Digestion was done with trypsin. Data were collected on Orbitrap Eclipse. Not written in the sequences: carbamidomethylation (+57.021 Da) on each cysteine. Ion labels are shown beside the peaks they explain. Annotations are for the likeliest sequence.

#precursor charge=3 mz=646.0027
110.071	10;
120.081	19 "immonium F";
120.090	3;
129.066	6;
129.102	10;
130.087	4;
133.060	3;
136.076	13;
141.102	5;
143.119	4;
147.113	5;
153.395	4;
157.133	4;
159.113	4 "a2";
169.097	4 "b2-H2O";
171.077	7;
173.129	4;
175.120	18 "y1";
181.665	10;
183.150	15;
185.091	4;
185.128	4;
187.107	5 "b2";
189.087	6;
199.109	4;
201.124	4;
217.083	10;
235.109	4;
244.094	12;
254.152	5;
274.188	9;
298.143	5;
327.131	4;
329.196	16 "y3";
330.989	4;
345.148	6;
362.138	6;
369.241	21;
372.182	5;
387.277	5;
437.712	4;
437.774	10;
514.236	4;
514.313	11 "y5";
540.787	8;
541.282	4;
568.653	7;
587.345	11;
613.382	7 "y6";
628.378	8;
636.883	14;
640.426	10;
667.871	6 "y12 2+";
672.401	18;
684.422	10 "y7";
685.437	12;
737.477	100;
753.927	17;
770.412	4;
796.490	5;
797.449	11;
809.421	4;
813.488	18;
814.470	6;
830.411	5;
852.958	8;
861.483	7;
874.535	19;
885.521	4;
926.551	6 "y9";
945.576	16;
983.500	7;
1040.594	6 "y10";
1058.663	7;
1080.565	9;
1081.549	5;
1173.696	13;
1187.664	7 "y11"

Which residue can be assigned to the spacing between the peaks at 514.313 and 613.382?
Taking the difference yields 99.069, in agreement with valine (V), residue mass 99.068.

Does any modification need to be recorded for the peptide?
No, nothing to report.

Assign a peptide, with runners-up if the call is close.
{"VSDQTAFFNLEAVGKPGR": "99%"}
Likely interfering peptide: TDQSYAVDIAHPPAALLR (3+, m/z 646.67): 217.083 (b2) | 737.477 (y7) | 874.535 (y8) | 945.576 (y9) | 1058.663 (y10)